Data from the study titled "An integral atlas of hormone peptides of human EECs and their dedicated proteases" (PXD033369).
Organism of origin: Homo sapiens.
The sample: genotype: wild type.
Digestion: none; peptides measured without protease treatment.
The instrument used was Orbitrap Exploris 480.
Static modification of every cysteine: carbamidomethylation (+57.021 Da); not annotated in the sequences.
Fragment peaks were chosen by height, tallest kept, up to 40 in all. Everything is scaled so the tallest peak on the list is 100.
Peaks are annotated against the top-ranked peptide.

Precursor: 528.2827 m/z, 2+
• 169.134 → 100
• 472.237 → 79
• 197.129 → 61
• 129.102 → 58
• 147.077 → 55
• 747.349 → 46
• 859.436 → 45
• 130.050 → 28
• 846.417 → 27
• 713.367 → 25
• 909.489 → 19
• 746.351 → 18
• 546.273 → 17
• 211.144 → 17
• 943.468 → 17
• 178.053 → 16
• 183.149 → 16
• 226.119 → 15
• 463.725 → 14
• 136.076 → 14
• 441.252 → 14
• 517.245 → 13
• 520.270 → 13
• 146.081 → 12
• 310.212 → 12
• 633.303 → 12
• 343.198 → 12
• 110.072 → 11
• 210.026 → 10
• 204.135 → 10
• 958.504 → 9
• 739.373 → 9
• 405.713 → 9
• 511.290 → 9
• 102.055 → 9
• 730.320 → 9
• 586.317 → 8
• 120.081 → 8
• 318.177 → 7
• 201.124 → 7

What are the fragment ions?
147.077 = y1, 343.198 = y3, 586.317 = y5, 746.351 = y6, 859.436 = y7, 958.504 = y8, 197.129 = b2, 310.212 = b3, 713.367 = b6, 405.713 = b7++, 909.489 = b8, 130.050 = y1-NH3, 169.134 = a2, 517.245 = LCKD internal

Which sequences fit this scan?
PVLCKDPVQ
Conf.: 0.99